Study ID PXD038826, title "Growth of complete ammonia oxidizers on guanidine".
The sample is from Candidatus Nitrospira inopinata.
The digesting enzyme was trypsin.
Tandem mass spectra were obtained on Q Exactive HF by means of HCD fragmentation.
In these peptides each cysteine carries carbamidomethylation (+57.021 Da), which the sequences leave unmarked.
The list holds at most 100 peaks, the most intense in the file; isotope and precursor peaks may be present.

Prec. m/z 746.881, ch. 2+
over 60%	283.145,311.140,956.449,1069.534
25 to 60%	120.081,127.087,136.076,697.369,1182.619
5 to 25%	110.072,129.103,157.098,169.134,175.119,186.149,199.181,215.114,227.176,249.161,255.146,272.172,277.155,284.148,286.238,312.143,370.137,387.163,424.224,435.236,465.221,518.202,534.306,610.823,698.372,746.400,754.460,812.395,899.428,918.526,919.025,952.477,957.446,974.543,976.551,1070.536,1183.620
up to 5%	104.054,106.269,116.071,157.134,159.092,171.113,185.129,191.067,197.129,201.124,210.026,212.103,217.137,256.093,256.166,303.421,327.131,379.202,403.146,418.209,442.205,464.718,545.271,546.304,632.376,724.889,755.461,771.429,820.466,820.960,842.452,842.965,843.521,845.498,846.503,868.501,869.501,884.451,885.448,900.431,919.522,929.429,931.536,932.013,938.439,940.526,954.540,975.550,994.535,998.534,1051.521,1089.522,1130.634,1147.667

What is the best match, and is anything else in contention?
FYLLGSDYVYPR
How sure: secure
Could also be: n/a

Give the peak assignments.
956.449 y8 | 311.140 b2 | 283.145 a2 | 1069.534 y9 | 136.076 immonium Y | 1182.619 y10 | 697.369 y5 | 120.081 immonium F | 424.224 b3 | 272.172 y2 | 175.119 y1 | 957.446 y8 isotope | 899.428 y7 | 1070.536 y9 isotope | 199.181 internal-LL-28 | 435.236 y3 | 1183.620 y10 isotope | 812.395 y6 | 255.146 y2-17 | 312.143 b2 isotope | 277.155 internal-YL | 284.148 a2 isotope | 534.306 y4 | 698.372 y5 isotope | 249.161 internal-YL-28 | 227.176 internal-LL | 418.209 y3-17 | 938.439 y8-18 | 1051.521 y9-18 | 171.113 internal-LG | 900.431 y7 isotope

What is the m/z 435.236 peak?
The peak at m/z 435.236 comes from y3, that is, the last 3 residues (YPR), charge 1+.

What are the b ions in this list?
b2 and b3.

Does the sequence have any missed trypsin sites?
No, none.